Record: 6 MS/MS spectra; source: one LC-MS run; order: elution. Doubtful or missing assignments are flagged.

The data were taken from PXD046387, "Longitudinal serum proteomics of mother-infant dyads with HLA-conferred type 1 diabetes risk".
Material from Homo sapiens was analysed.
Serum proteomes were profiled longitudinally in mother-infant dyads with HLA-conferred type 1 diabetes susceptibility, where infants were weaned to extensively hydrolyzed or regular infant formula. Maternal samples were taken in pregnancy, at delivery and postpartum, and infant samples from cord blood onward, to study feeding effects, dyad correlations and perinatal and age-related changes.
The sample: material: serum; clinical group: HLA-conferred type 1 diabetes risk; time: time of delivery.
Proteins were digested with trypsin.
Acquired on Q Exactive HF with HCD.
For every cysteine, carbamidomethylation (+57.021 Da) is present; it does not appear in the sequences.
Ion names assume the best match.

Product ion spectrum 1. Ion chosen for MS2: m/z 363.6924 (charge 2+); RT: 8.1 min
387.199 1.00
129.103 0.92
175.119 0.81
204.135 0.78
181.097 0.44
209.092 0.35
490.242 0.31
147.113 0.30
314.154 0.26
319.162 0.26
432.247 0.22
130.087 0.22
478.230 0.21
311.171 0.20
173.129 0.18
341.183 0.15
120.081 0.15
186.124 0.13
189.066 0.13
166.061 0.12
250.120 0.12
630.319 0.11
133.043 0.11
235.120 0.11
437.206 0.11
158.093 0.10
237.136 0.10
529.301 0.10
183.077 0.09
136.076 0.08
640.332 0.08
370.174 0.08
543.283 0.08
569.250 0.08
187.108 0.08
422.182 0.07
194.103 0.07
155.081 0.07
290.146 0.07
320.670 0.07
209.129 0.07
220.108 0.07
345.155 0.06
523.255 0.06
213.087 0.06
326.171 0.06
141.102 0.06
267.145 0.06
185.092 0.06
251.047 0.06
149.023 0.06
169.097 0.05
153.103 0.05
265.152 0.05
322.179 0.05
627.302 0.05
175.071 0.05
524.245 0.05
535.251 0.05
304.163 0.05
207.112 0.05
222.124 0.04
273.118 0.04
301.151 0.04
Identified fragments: 129.10: y1-H2O | 130.09: y1-NH3 | 147.11: y1 | 186.12: y2-H2O | 187.11: y2-NH3 | 204.14: y2 | 265.15: y5++ | 267.15: a3 | 301.15: y3-H2O | 319.16: y3 | 326.17: internal PID | 432.25: y4 | 523.26: b5 | 529.30: y5
Peptide candidates:
  NT(-18.01)PIDGK	0.90
Modified residues: dehydration on T2 | Precursor mass error: -0.8 ppm | Backbone bonds with an ion: 5 of 6

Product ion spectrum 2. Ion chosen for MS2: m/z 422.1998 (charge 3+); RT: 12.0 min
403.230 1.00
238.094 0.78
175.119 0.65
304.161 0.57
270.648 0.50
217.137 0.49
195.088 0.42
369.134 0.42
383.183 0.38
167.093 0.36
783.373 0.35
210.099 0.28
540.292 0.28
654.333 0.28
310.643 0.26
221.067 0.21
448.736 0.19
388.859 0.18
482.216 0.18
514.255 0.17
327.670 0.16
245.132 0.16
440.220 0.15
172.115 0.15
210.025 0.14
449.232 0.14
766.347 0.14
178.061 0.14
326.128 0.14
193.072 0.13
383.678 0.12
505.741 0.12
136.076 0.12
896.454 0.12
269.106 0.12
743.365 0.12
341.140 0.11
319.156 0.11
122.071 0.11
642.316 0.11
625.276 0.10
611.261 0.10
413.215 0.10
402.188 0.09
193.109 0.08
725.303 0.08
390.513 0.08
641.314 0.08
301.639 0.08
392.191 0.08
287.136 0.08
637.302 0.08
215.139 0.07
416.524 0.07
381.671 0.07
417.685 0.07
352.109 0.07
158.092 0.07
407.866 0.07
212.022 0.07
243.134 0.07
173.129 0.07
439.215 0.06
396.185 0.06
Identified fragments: 158.09: y1-NH3 | 175.12: y1 | 210.10: a2 | 215.14: internal LE-CO | 217.14: internal ML-CO | 238.09: b2 | 243.13: internal LE | 245.13: internal ML | 269.11: internal HM | 270.65: y4++ | 287.14: y2-NH3 | 304.16: y2 | 319.16: y5-NH3++ | 327.67: y5++ | 341.14: a3 | 369.13: b3 | 383.18: y6-H2O++ | 383.68: y6-NH3++ | 388.86: y9+++ | 392.19: y6++ | 403.23: y3 | 416.52: parent-NH3+++ | 440.22: y7-NH3++ | 448.74: y7++ | 482.22: b4 | 505.74: y8-NH3++ | 514.26: y8++ | 540.29: y4 | 611.26: b5 | 637.30: y5-NH3 | 654.33: y5 | 725.30: b6 | 766.35: y6-NH3 | 783.37: y6 | 896.45: y7
Peptide candidates:
  (+43.01)-GHMLENHVER	0.85
Modified residues: carbamylation on the N-terminus | Precursor mass error: -0.2 ppm | Backbone bonds with an ion: 9 of 9

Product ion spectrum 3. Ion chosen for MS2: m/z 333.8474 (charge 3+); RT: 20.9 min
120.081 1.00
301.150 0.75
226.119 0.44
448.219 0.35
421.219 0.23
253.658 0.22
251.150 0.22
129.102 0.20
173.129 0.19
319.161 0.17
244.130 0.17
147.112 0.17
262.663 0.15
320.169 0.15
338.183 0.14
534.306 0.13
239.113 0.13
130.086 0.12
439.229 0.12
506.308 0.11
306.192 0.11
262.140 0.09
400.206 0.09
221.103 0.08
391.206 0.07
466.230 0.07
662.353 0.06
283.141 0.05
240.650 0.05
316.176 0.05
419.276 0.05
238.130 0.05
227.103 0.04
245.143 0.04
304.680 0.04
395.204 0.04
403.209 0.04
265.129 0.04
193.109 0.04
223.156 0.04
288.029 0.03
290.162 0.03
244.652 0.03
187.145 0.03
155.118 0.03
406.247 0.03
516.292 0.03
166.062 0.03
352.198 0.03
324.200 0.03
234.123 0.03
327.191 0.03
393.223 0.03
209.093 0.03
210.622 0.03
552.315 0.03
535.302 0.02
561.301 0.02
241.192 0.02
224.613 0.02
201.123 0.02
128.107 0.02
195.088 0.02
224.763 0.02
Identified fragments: none
Peptide candidates: unidentified

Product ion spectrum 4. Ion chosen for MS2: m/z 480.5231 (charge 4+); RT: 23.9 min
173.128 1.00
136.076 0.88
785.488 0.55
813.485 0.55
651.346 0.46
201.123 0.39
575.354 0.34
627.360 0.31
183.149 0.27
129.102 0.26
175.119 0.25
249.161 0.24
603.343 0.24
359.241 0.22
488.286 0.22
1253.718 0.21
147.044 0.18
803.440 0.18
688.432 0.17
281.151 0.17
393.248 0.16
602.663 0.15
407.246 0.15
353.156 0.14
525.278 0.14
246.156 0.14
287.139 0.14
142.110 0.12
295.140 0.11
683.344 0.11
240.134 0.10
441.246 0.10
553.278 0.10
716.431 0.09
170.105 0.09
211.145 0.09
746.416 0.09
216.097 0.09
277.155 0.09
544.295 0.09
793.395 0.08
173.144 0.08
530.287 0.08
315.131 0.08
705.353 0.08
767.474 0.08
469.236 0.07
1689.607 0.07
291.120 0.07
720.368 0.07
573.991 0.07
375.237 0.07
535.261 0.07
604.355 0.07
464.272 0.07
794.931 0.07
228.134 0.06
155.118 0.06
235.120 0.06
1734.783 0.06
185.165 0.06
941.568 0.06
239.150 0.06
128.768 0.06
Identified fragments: 173.13: a2 | 175.12: y1 | 201.12: b2 | 353.16: internal NTH | 375.24: y3 | 393.25: y7++ | 464.27: y12+++ | 575.35: y5 | 602.66: y16+++ | 627.36: y11++ | 688.43: y6 | 746.42: y13++ | 767.47: y7-H2O | 785.49: y7 | 794.93: y14-NH3++ | 803.44: y14++ | 1253.72: y11
Peptide candidates:
  LSINTHPS(+27.99)QKPLSITVR	0.50
  LSINTHPSQKPLS(+27.99)ITVR	0.30
  LSINTHPSQK(+27.99)PLSITVR	0.10
Same sequence; the site is what is uncertain.

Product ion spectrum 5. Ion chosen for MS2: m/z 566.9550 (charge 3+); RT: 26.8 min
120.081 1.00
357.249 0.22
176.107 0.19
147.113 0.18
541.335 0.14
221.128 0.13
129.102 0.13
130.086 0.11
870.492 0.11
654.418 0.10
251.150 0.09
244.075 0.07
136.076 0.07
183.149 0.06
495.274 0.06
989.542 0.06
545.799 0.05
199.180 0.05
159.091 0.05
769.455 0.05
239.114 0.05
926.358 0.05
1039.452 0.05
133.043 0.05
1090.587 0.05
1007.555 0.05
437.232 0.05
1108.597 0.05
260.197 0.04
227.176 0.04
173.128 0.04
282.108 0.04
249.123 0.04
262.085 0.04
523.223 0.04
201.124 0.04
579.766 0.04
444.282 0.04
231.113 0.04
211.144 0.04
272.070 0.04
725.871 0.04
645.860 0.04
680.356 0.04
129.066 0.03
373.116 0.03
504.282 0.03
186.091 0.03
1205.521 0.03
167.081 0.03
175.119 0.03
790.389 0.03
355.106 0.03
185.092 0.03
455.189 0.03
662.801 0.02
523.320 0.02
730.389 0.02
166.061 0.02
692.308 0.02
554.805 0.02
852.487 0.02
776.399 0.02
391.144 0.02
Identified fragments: 120.08: imm(F) | 129.10: y1-H2O | 130.09: y1-NH3 | 133.04: imm(C(cam)) | 147.11: y1 | 167.08: internal PS-H2O | 173.13: internal VT-CO | 183.15: internal LP-CO | 185.09: internal PS | 201.12: internal VT | 211.14: internal LP | 221.13: a2 | 231.11: b2-H2O | 239.11: internal TH | 244.08: internal CT(-18.01) | 249.12: b2 | 260.20: y2 | 262.09: internal TC | 357.25: y3 | 391.14: b3-H2O | 444.28: y4 | 455.19: internal THTD | 495.27: y9-H2O++ | 504.28: y9++ | 523.22: b9++ | 523.32: y5-H2O | 541.34: y5 | 545.80: y10-H2O++ | 554.81: y10++ | 579.77: b10++ | 645.86: y12++ | 654.42: y6 | 662.80: b12-H2O++ | 692.31: b6 | 725.87: y13++ | 769.46: y7 | 776.40: y14++ | 852.49: y8-H2O | 870.49: y8 | 989.54: y9-H2O | 1007.56: y9 | 1090.59: y10-H2O | 1108.60: y10
Peptide candidates:
  FTCT(-18.01)VTHTDLPSPLK	0.45
  FTCTVT(-18.01)HTDLPSPLK	0.40
Same sequence; the site is what is uncertain.

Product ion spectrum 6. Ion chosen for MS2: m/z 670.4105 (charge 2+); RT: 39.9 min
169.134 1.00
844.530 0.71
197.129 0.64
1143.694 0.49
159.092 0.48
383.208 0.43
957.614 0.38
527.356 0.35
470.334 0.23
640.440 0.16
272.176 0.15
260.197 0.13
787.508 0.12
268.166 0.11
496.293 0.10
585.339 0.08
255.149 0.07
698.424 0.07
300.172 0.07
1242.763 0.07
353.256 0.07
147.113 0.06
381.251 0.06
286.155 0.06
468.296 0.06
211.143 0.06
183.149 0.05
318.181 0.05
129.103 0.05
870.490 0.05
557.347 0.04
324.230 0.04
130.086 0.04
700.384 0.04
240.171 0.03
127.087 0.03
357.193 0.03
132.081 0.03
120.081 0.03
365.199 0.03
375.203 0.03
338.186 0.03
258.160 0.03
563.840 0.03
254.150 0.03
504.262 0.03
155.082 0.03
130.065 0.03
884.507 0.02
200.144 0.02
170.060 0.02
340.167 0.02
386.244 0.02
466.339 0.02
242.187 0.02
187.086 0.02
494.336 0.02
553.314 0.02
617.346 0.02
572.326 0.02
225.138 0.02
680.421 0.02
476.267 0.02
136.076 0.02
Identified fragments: 120.08: imm(F) | 127.09: internal GP-CO | 129.10: y1-H2O | 130.09: y1-NH3 | 147.11: y1 | 155.08: internal GP | 159.09: imm(W) | 169.13: a2 | 183.15: internal PI-CO | 197.13: b2 | 211.14: internal PI | 242.19: y2-H2O | 258.16: internal VW-CO | 260.20: y2 | 268.17: internal LGP | 272.18: internal WL-CO | 286.16: internal VW | 300.17: internal WL | 318.18: internal LGF | 324.23: internal PII | 357.19: internal WLG | 365.20: b3-H2O | 375.20: internal GFLG | 381.25: internal LGPI | 383.21: b3 | 468.30: a4 | 470.33: y4 | 496.29: b4 | 504.26: internal WLGF | 527.36: y5 | 553.31: b5 | 563.84: y10-NH3++ | 640.44: y6 | 700.38: b6 | 787.51: y7 | 844.53: y8 | 870.49: b8 | 957.61: y9 | 1143.69: y10 | 1242.76: y11
Peptide candidates:
  PVWLGFLGPIIK	0.99
Modified residues: none | Precursor mass error: +0.1 ppm | Backbone bonds with an ion: 10 of 11